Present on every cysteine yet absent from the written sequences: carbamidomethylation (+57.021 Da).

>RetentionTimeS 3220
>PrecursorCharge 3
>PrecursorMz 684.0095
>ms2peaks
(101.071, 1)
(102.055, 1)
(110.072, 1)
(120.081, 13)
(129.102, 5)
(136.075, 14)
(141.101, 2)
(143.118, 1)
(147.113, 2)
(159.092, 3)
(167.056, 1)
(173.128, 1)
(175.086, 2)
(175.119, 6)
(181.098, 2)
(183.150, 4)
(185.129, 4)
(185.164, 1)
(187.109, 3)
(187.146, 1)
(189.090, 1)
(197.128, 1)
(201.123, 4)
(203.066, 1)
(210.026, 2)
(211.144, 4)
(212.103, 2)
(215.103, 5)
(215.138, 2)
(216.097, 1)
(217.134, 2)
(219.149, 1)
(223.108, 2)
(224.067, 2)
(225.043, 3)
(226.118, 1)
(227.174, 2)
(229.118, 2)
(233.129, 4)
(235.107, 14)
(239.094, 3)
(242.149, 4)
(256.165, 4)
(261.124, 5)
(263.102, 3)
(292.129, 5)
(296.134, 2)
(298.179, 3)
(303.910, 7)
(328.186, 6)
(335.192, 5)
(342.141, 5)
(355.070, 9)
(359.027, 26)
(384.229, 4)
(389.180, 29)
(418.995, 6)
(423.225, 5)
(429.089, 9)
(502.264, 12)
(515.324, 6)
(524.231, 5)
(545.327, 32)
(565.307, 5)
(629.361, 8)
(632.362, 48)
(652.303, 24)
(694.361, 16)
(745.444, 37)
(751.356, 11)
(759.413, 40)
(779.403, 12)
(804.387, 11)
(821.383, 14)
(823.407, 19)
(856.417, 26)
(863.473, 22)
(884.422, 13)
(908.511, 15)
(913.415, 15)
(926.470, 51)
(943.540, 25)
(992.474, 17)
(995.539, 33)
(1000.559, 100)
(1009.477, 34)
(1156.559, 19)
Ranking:
- DFPYQIYQSYISPLSTK (confidence 0.99)
Elemental formula: C97H140N20O29
Monoisotopic mass: 2049.0095 Da
Error: -1.4 ppm
Matched intensity: 29%
Protein match: PCI domain-containing protein (PPAR00522_LOCUS22308, A0A7S0YXQ5)
Protein positions: 55-71
Order not fixed by the main ion series: D1-F2, P3-Q8, P13-L14, S15-T16
Assigned peaks: [(632.362, "y6"), (745.444, "y7"), (995.539, "y9"), (545.327, "y5"), (389.180, "int(PYQ)"), (908.511, "y8"), (235.107, "a2"), (136.075, "immonium Y"), (120.081, "immonium F"), (502.264, "int(PYQI)"), (342.141, "b3-H2O"), (335.192, "y3"), (129.102, "y1-H2O"), (159.092, "y3-H2O^2+"), (263.102, "b2"), (147.113, "y1"), (101.071, "immonium Q")]

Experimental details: This sample is of Polytomella sp. SAG 198.80 origin. Sample conditions: strain: SAG 198.80; material: cells; medium: HBP medium with butyrate (1 gC/L); time: exponential growth phase. Proteins were subjected to digestion with trypsin. For these measurements the instrument was Q Exactive HF.